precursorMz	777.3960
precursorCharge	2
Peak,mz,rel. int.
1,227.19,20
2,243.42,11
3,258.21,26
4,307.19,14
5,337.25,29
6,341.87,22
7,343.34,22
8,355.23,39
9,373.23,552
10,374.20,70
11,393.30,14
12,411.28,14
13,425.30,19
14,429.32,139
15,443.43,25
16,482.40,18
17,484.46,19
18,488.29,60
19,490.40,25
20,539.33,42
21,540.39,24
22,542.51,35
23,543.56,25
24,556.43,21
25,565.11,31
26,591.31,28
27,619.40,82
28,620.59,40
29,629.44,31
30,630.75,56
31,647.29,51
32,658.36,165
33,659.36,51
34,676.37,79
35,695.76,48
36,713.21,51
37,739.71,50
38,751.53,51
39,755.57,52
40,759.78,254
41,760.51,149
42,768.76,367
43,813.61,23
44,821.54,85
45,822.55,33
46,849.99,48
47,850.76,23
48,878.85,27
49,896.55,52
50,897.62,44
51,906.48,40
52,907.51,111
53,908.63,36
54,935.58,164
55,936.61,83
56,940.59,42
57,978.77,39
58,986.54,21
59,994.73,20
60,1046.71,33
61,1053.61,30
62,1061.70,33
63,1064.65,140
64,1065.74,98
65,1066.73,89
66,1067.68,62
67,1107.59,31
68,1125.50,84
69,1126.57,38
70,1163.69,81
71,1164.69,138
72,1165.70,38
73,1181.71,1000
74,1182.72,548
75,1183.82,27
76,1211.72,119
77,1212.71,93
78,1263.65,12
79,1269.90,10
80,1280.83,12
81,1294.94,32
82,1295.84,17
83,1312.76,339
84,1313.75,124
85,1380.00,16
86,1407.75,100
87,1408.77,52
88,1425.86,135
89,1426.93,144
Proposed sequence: KLTFENYGLDPEK [0.99]
PTMs: none; Precursor error: +0.1 ppm; Bond coverage: 10 of 12; Precursor neutral mass: 1552.777 Da; Residues the ladder does not order: G8-L9, P11-E12
Fragment ions:
* 373.23 = y3
* 488.29 = y4
* 658.36 = y6
* 821.54 = y7
* 935.58 = y8
* 1064.65 = y9
* 1211.72 = y10
* 1312.76 = y11
* 1425.86 = y12
* 343.34 = b3
* 490.40 = b4
* 619.40 = b5
* 896.55 = b7
* 1066.73 = b9
* 1181.71 = b10
* 1407.75 = b12
* 258.21 = y2-H2O
* 355.23 = y3-H2O
* 1163.69 = b10-H2O
* 1164.69 = b10-NH3
* 768.76 = prec-H2O++
* 374.20 = y3 isotope
* 620.59 = b5 isotope
* 659.36 = y6 isotope
* 822.55 = y7 isotope
* 1065.74 = y9 isotope
* 1067.68 = b9 isotope
* 1165.70 = b10-NH3 isotope
* 1182.72 = b10 isotope
* 1212.71 = y10 isotope
* 1313.75 = y11 isotope
* 1426.93 = y12 isotope

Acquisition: The material is from Staphylococcus aureus subsp. aureus str. Newman. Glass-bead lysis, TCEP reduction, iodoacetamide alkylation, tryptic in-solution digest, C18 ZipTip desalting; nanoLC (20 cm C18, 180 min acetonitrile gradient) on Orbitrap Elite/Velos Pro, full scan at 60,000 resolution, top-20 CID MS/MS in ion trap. Sample conditions: strain: Newman; material: cells; medium: chemically defined medium without methionine; treatment: methionine addition after methionine deprivation; dose: 10 mM methionine. Digestion: trypsin. Fragment tolerance: 0.5 m/z.